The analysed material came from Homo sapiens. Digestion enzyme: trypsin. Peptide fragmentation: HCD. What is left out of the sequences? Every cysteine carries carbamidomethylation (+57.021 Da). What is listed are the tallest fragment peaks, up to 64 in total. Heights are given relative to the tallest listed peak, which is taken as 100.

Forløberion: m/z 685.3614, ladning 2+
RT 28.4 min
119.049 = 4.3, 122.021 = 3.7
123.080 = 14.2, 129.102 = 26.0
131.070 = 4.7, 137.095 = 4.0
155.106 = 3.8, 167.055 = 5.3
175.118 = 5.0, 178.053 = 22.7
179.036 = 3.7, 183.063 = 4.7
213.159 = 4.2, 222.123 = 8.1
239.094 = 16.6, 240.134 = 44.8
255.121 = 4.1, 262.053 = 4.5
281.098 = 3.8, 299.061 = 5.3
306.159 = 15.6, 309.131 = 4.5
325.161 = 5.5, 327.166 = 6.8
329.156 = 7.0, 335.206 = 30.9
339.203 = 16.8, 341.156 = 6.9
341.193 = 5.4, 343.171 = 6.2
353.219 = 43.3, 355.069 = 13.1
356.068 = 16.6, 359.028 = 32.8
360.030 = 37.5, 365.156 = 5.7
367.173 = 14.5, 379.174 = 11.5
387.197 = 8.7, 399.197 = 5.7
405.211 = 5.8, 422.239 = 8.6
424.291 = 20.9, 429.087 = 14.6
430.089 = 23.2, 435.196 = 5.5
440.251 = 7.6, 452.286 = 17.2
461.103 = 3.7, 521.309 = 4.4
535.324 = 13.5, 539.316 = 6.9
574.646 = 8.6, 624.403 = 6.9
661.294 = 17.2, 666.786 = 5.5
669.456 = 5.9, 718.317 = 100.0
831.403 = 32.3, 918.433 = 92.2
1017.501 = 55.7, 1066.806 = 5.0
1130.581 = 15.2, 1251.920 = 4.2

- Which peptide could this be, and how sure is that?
  (-17.03)-QKIVSIGPEEMR (confident)

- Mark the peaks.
  718.317 → y6+
918.433 → y8+
1017.501 → y9+
240.134 → b2+
353.219 → b3+
831.403 → y7+
335.206 → b3-H2O+
424.291 → a4+
661.294 → y5+
452.286 → b4+
306.159 → y2+
1130.581 → y10+
222.123 → b2-H2O+
539.316 → b5+
435.196 → y3+
175.118 → y1+
521.309 → b5-H2O+
213.159 → int IV

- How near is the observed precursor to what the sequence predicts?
  The calculated value is m/z 685.3608, and the resulting error is +0.8 ppm.

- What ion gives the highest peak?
  The peak at m/z 718.317 is y6+: the last 6 residues (GPEEMR), charge 1+.

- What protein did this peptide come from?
  Fibronectin type III domain-containing protein 8 (FNDC8, Q8TC99), residues 302 to 313.

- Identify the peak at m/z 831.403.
  The peak at m/z 831.403 belongs to y7+, i.e. the last 7 residues (IGPEEMR), charge 1+.